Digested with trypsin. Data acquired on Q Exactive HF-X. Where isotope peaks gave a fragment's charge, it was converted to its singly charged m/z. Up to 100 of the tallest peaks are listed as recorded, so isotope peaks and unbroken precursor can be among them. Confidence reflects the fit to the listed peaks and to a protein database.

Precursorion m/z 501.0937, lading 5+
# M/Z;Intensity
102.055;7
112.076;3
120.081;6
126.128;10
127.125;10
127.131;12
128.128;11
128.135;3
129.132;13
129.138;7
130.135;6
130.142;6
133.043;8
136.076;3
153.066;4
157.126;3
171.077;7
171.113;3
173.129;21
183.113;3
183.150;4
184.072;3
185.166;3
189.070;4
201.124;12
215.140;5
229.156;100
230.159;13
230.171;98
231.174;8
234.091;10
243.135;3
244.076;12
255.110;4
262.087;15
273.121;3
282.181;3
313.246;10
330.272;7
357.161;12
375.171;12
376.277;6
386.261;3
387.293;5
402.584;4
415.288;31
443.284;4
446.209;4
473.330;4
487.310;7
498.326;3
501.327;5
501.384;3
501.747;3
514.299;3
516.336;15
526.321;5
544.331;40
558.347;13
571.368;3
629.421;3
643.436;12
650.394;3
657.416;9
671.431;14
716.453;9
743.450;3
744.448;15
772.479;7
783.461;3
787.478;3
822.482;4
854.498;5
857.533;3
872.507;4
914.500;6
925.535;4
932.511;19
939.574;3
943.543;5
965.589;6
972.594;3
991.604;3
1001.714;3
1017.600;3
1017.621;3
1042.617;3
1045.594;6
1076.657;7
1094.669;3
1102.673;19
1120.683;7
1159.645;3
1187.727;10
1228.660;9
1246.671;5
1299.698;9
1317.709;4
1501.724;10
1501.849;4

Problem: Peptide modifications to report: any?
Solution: Yes. To be listed: carbamidomethylation on C1, a TMT 6/10/11-plex tag on K6 and a TMT 6/10/11-plex tag on K18.

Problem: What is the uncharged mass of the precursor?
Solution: 2500.432 Da, obtained as 5 × (m/z − 1.00728).

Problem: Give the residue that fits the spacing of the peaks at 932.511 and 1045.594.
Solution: The spacing comes out at 113.083. That corresponds to leucine or isoleucine (L/I), residue mass 113.084.

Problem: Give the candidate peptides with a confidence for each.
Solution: C[Carbamidomethyl]TLAEK[TMT6plex]LGGSAVISLEGK[TMT6plex]PL
Match probability: 99%

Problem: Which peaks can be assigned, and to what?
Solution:
y2	229.156
y4	643.436
y5	772.479
y6 2+	443.284
y7	972.594
y18 2+	1120.683
b2	262.087
b3	375.171
b4	446.209
b6	932.511
b7	1045.594
b9	1159.645
b10	1246.671
b11	1317.709
b2-H2O	244.076
b3-H2O	357.161
b6-H2O	914.500
b7-H2O 2+	514.299
b10-H2O	1228.660
b11-H2O	1299.698
a1	133.043
a2	234.091
a7	1017.600
int. GGSA	273.121
int. EGK[TMT6plex]-H2O	526.321
int. EGK[TMT6plex]	544.331
int. AEK[TMT6plex]	558.347
int. EK[TMT6plex]LG	657.416
int. LAEK[TMT6plex]	671.431
E immonium	102.055
tag ion	230.171
reporter ion	126.128
reporter ion	127.125
reporter ion	127.131
reporter ion	128.128
reporter ion	128.135
reporter ion	129.132
reporter ion	129.138
reporter ion	130.135
reporter ion	130.142
y2 isotope	230.159
tag ion isotope	231.174